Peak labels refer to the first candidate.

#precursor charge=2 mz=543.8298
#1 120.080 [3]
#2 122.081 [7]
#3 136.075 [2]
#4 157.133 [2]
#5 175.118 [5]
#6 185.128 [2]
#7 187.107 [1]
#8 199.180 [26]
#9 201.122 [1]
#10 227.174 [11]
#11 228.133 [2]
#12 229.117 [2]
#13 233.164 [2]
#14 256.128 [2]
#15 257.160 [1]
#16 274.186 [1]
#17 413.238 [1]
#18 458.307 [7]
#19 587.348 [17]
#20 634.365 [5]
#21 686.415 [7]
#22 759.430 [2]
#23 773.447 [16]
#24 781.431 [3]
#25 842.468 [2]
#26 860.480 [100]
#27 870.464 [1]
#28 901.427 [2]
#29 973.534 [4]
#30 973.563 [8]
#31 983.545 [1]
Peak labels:
  157.133 int. AL-CO
  175.118 y1
  185.128 int. AL
  187.107 int. SV
  199.180 a2
  201.122 int. LS
  227.174 b2
  229.117 int. VE
  257.160 y2-NH3
  274.186 y2
  413.238 int. VEAL
  458.307 y4
  587.348 y5
  686.415 y6
  773.447 y7
  842.468 y8-H2O
  860.480 y8
  973.563 y9
First choice: LLSSVEALVR
Assignment confidence: near certain
Modifications: none
Formula: C48H87N13O15
Monoisotopic mass: 1085.6445 Da
Mass error: +0.5 ppm
Matched intensity: 85%
Bonds covered: 8 of 9
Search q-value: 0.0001
Stretches of unproven order: A7-L8

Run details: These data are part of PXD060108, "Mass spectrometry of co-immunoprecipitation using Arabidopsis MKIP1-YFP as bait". This one is from Arabidopsis thaliana. Conditions of this sample: strain: Col-0; extract: anti-YFP co-immunoprecipitate. Digestion was done with trypsin. Instrument of acquisition: Q Exactive. Note that fragments of known charge are reported as if singly charged.